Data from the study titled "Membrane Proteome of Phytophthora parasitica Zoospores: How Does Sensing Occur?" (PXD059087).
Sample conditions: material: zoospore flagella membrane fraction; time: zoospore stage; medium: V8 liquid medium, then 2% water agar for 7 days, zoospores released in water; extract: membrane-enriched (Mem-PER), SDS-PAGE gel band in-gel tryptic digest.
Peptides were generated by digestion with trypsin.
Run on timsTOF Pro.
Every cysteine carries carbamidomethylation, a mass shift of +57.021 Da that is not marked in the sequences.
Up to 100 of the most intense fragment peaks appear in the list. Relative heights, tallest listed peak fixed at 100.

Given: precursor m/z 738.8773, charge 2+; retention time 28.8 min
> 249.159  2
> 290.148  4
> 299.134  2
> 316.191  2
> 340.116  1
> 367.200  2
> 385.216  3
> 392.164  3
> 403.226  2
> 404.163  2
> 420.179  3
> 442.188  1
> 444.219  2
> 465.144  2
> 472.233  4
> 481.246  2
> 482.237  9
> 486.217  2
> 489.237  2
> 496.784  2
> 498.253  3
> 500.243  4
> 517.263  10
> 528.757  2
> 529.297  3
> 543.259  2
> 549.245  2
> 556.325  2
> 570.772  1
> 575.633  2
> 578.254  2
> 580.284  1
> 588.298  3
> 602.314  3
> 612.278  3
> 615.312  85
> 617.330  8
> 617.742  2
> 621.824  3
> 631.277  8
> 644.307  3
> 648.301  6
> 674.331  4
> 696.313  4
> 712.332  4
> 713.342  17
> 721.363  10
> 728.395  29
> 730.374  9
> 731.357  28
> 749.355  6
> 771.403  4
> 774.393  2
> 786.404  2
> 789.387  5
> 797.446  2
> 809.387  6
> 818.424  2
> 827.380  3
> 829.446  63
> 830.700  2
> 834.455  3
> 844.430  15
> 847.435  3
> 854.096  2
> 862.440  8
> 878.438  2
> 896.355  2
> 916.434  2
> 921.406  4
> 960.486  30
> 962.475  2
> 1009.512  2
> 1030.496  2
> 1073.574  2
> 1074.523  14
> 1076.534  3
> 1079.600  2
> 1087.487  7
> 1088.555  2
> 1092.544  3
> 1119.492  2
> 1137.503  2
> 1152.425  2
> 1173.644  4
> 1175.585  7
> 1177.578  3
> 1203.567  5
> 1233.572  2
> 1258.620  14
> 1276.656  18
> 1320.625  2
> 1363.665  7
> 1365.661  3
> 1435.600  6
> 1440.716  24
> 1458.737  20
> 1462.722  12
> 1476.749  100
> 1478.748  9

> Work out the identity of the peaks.
290.148  y2
615.312  y5
728.395  y6
829.446  y7
960.486  y8
1074.523  y9
1175.585  y10
588.298  y10++
1363.665  y12
403.226  b4
517.263  b5
648.301  b6
749.355  b7
862.440  b8
472.233  y8-NH3++
528.757  y9-H2O++
1258.620  y11-H2O
385.216  b4-H2O
500.243  b5-NH3
631.277  b6-NH3
731.357  b7-H2O
844.430  b8-H2O
721.363  a7
730.374  precursor-NH3++
1476.749  precursor

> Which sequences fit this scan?
  LSTTNMTLPLDDR	high, 99%

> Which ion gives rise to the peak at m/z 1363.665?
The peak at m/z 1363.665 is y12: the last 12 residues (STTNMTLPLDDR), charge 1+.